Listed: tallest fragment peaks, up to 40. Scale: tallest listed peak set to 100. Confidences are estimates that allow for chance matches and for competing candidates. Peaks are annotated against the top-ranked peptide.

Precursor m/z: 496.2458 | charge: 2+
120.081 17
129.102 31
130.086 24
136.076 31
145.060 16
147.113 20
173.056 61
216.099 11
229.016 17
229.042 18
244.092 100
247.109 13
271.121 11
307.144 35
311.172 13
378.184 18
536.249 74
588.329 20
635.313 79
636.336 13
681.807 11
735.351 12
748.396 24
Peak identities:
* 147.11 = y1 +K
* 307.14 = y2 +C[Carbamidomethyl]
* 378.18 = y3 +A
* 536.25 = y5 +GT
* 635.31 = y6 +V
* 748.40 = y7 +L
* 173.06 = b2 +DG
* 244.09 = b3 +A
* 129.10 = y1-H2O
* 130.09 = y1-NH3
* 145.06 = a2
* 216.10 = a3
Candidate peptides:
- DGALVGTAC[Carbamidomethyl]K	99%
Formula: C40H70N12O15S
Monoisotopic mass: 990.4804 Da
Mass error: -3.4 ppm
Matched intensity: 74%
Bonds covered: 7 of 9
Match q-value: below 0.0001
From protein: Coronin-7 (CORO7, P57737)
Protein positions: 179-188
Organism: Homo sapiens
Observed mass: 990.477 Da

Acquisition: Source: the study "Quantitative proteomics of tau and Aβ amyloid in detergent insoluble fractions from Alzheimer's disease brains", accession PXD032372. Source species: Homo sapiens. Experimental condition: material: frontal cortex; clinical group: Alzheimer's disease. Protease for the digest: trypsin. MS2 spectra: HCD, acquired on Orbitrap Eclipse.